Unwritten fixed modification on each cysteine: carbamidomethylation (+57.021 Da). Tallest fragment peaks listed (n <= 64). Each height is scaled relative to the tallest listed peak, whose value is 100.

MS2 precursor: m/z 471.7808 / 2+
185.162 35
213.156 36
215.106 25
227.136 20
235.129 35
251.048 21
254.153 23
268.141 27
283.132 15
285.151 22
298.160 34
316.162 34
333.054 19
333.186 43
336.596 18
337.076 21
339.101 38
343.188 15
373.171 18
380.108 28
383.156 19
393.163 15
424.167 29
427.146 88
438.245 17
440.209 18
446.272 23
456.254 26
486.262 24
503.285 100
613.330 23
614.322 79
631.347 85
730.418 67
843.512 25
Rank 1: VLVQGITGR, 0.99
Formula: C41H75N13O12 | Calculated mass: 941.5658 Da | Error: -19.9 ppm | Bonds covered: 6 of 8 | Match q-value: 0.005 | Measured neutral mass: 941.547 Da
Identified fragments:
- 185.162: a2
- 213.156: b2
- 316.162: y3-NH3
- 333.186: y3
- 446.272: y4
- 486.262: y5-NH3
- 503.285: y5
- 613.330: y6-H2O
- 614.322: y6-NH3
- 631.347: y6
- 730.418: y7
- 843.512: y8

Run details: Proteolysis: trypsin.